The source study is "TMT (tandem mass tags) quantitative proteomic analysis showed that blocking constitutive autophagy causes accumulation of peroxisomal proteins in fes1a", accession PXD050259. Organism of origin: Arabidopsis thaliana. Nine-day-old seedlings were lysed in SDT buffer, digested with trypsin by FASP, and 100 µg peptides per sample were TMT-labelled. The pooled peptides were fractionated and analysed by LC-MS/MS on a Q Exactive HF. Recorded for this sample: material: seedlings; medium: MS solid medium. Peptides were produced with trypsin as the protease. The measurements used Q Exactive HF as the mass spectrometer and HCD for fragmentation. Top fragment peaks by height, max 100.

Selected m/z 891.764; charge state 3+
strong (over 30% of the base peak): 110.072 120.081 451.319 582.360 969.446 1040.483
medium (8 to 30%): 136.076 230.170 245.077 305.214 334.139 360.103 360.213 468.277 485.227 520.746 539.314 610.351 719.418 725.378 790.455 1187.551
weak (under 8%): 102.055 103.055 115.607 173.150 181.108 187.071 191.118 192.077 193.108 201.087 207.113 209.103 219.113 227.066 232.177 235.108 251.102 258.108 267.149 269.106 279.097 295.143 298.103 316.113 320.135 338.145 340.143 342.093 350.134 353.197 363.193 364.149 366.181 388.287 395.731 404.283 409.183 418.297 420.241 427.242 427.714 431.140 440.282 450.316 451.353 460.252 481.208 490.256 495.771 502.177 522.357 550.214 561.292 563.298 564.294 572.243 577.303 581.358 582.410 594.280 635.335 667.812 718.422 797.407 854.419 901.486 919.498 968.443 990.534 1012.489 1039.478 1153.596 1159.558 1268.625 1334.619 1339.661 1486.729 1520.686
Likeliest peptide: [+304.2071]-YAADEDAFFADYAEAHMK[+304.2071], probability 0.99
Modified residues: a TMTpro tag on the N-terminus and a TMTpro tag on K18
Intensity explained: 85%
Backbone bonds with an ion: 17 of 17
Measured neutral mass: 2672.270 Da
Matched peaks: immonium F = 120.081 | y2 = 582.360 | y1 = 451.319 | b7 = 1040.483 | immonium H = 110.072 | b6 = 969.446 | y3 = 719.418 | b4 = 725.378 | b3 = 610.351 | immonium Y = 136.076 | b1 = 468.277 | b2 = 539.314 | b8 = 1187.551 | y3(2+) = 360.213 | y4 = 790.455 | intact tag = 305.214 | internal-DE = 245.077 | internal-DAF = 334.139 | internal-DED = 360.103 | internal-AH = 209.103 | b5 = 854.419 | y5 = 919.498 | y6 = 990.534 | a1 = 440.282 | immonium E = 102.055 | internal-ADED = 431.140 | internal-AF = 219.113 | b11 = 1520.686 | internal-HM = 269.106 | internal-FF-CO = 267.149 | internal-FF = 295.143 | internal-ADY = 350.134 | internal-YA = 235.108 | internal-DAFF = 481.208 | y7 = 1153.596 | internal-AD = 187.071 | a8 = 1159.558 | internal-EAH = 338.145 | y8 = 1268.625 | internal-AF-CO = 191.118 | b9 = 1334.619 | y4(2+) = 395.731 | internal-AH-CO = 181.108 | internal-AE = 201.087 | y7(2+) = 577.303 | y9 = 1339.661 | internal-DY-CO = 251.102 | internal-ADE = 316.113 | internal-DY = 279.097 | y6(2+) = 495.771 | internal-YA-CO = 207.113 | internal-AFF = 366.181 | y5-H2O = 901.486 | internal-YAE = 364.149 | internal-AHM = 340.143 | internal-AAD = 258.108 | internal-DED-H2O = 342.093 | internal-DE-H2O = 227.066 | internal-AEAH = 409.183 | y10 = 1486.729 | a7 = 1012.489 | y5(2+) = 460.252 | internal-EAH-H2O = 320.135 | internal-ADE-H2O = 298.103